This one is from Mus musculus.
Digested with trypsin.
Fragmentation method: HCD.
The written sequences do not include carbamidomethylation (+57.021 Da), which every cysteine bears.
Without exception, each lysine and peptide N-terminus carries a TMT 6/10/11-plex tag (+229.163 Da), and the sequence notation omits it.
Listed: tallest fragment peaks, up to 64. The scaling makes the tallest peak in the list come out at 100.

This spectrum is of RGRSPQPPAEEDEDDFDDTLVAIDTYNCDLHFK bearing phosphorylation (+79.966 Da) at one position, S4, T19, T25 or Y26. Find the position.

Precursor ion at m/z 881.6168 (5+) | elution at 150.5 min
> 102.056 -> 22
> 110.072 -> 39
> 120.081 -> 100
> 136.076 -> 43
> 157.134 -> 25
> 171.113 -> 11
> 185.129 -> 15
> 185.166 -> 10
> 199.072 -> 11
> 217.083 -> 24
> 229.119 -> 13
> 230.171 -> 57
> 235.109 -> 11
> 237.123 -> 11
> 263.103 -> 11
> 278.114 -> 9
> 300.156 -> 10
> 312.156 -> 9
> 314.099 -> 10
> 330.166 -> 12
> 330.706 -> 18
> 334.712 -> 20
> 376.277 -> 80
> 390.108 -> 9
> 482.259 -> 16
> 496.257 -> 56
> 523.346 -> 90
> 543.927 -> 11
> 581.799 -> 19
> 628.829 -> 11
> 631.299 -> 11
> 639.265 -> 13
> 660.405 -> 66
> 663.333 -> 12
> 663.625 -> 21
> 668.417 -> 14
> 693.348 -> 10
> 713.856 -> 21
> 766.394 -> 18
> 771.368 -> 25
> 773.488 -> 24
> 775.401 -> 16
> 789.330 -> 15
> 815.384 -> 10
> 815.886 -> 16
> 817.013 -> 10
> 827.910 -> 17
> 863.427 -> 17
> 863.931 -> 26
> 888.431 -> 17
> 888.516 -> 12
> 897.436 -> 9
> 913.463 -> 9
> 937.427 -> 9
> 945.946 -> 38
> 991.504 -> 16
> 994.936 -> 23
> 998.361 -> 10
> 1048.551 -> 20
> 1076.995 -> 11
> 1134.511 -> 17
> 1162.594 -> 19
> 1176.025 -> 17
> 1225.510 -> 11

Modification at S4 explains b6^2 at 496.257, b15^3 at 663.625 and b15^2 at 994.936; modification at T19 does not. The signal assigned to b6^2 at 496.257, y10^2 at 771.368 and b15^2 at 994.936 is compatible with S4 and not with T25. Compatible with b6^2 at 496.257, y10^2 at 771.368 and b15^2 at 994.936: S4. Not compatible: Y26. The modification is located at S4, i.e. RGRS[Phospho]PQPPAEEDEDDFDDTLVAIDTYNCDLHFK.

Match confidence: very high
Assigned peaks: immonium E 102.056, immonium H 110.072, immonium F 120.081, immonium Y 136.076, internal AI-CO 157.134, internal VA 171.113, internal AI 185.129, internal DT-H2O 199.072, internal DT 217.083, internal ID 229.119, whole tag 230.171, internal DF-CO 235.109, internal DF 263.103, internal YN 278.114, internal AID 300.156, internal DTL-H2O 312.156, internal DTL 330.166, y3^2 330.706, b4-H3PO4^2 334.712, y1 376.277, internal NCD 390.108, b6^2 496.257, y2 523.346, b12^3 543.927, y7^2 581.799, b9^2 628.829, internal PPAEED 639.265, y3 660.405, y8^2 663.333, b15^3 663.625, b4-H3PO4 668.417, b10^2 693.348, y9^2 713.856, b4 766.394, y10^2 771.368, y4 773.488, b18^3 789.330, b12^2 815.384, b12^2 iso1 815.886, y11^2 827.910, y12^2 863.427, y12^2 iso1 863.931, b14-H3PO4^2 888.431, y5 888.516, b14^2 937.427, b15-H3PO4^2 945.946, b6 991.504, b15^2 994.936, y6 1048.551, b17-H3PO4^2 1076.995, b18-H3PO4^2 1134.511, y7 1162.594, b19-NH3^2 1225.510